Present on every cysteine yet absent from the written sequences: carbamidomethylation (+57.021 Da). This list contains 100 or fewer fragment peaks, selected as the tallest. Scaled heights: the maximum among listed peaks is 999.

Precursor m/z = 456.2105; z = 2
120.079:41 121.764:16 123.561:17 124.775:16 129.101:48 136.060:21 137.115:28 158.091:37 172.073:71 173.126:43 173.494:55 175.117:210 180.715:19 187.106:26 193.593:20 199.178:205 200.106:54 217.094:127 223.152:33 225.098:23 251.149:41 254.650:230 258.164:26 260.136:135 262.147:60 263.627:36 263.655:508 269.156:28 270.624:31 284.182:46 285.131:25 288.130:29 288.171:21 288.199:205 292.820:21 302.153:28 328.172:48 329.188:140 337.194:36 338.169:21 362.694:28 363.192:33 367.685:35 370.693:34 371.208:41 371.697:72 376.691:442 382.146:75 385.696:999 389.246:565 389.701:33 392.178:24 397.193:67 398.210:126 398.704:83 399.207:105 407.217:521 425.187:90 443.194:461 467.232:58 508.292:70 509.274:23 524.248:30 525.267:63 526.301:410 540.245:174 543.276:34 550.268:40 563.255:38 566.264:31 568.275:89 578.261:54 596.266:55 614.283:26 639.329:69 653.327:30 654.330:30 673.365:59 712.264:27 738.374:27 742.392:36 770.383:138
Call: AS[Phospho]FHTIR [almost certain]
Formula: C37H59N12O13P; Theoretical neutral mass: 910.4062 Da; Mass error: +0.3 ppm; Intensity explained: 38%; Bonds covered: 5 of 6; Protein: ELL-associated factor 1 (EAF1, Q96JC9); Residues: 28-34; Precursor neutral mass: 910.406 Da; Residues whose order the peaks leave open: A1-S2
Peak annotations:
  120.079 imm(F)
  158.091 y1-NH3
  175.117 y1
  254.650 y4-H2O(2+)
  263.655 y4(2+)
  288.130 b3-H3PO4
  288.199 y2
  371.697 y6-H3PO4(2+)
  389.246 y3
  407.217 p-H3PO4(2+)
  425.187 b4-H3PO4
  508.292 y4-H2O
  509.274 y4-NH3
  526.301 y4
  673.365 y5
  742.392 y6-H3PO4

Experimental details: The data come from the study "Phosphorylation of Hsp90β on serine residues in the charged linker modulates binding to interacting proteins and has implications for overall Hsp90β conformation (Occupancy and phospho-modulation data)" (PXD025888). Origin (species): Homo sapiens. MS instrument: Orbitrap Fusion.